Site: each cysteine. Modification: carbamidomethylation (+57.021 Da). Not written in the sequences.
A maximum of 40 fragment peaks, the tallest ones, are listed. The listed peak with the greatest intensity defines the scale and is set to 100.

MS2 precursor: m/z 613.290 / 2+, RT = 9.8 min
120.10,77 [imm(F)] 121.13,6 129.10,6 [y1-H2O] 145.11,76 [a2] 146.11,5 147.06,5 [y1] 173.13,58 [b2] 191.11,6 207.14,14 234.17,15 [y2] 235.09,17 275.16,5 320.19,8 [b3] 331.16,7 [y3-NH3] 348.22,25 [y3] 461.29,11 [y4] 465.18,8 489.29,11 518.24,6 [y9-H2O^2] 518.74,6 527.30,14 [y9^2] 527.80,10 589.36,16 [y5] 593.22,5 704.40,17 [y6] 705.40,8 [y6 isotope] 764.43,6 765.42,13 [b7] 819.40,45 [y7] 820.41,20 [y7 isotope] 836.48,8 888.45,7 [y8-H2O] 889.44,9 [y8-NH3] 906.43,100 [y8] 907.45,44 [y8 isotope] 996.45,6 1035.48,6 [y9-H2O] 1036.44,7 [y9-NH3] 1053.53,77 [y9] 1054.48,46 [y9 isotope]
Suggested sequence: TAFSDDQINSK
Certainty: very strong
Modifications: none
Molecular formula: C51H80N14O21
Matched intensity: 86%
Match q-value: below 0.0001
Protein: Cytidyltransferase-related domain (Nmar_1298, A9A1L5)
Observed mass: 1224.565 Da
Residues the ladder does not order: T1-A2

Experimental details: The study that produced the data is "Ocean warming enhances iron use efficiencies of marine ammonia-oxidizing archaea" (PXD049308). The sample under study is from Nitrosopumilus maritimus SCM1. Mid-exponential cells; proteins extracted by modified bead-beating method, trypsin digested; LC-MS/MS on Dionex nanoLC coupled to Thermo Orbitrap Fusion. Recorded for this sample: strain: SCM1; material: whole cells; medium: trace metal clean medium with 1 mM ammonia. Proteins were digested with trypsin. Note that the instrument was Orbitrap Fusion. MS2 resolution: low (0.5 m/z tolerance).